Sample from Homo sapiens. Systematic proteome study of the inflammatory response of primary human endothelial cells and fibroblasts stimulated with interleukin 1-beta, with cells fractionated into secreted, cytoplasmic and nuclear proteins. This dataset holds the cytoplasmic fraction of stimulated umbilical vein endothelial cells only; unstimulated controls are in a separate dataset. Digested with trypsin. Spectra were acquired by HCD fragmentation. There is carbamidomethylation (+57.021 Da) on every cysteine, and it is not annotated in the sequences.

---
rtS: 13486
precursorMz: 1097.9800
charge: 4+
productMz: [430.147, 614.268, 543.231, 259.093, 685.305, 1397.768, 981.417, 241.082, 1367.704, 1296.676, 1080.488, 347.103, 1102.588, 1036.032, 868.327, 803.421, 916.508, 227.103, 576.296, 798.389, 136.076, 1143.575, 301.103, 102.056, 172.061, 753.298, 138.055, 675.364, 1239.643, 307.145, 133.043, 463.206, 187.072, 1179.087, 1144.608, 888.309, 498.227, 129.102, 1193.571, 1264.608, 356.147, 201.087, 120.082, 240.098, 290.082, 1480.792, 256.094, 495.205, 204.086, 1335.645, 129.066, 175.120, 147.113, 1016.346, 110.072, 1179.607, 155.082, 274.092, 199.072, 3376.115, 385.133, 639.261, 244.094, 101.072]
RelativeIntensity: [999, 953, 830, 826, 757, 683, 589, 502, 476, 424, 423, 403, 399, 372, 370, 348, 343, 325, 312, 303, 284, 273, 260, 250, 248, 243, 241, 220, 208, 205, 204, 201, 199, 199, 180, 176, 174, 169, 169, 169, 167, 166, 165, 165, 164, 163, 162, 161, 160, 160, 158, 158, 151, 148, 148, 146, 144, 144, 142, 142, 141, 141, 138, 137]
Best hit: ADCEGPEEQQ[Deamidated]GAEEEEDGAASQGGLYEAIAGHWIQVLQCR
Confidence: long shot
Also possible: ADCEGPEEQ[Deamidated]QGAEEEEDGAASQGGLYEAIAGHWIQVLQCR (long shot); ADCEGPEEQQGAEEEEDGAASQGGLYEAIAGHWIQVLQCR as its M+1 isotope (long shot)
Source protein: Prolyl 3-hydroxylase 3 (P3H3, Q8IVL6); Neutral mass: 4387.891 Da
Assigned peaks for the first candidate: 1367.704 y11, 1296.676 y10, 347.103 b3, 1102.588 y8, 1036.032 y18^2, 803.421 y6, 916.508 y7, 576.296 y4, 136.076 imm Y, 1143.575 y20^2, 102.056 imm E, 675.364 y5, 1239.643 y9, 133.043 imm C(cam), 463.206 y3, 187.072 b2, 1179.087 y21^2, 888.309 b8, 356.147 int. PEE, 1480.792 y12, 175.120 y1, 110.072 imm H, 244.094 int. DGA, 101.072 imm Q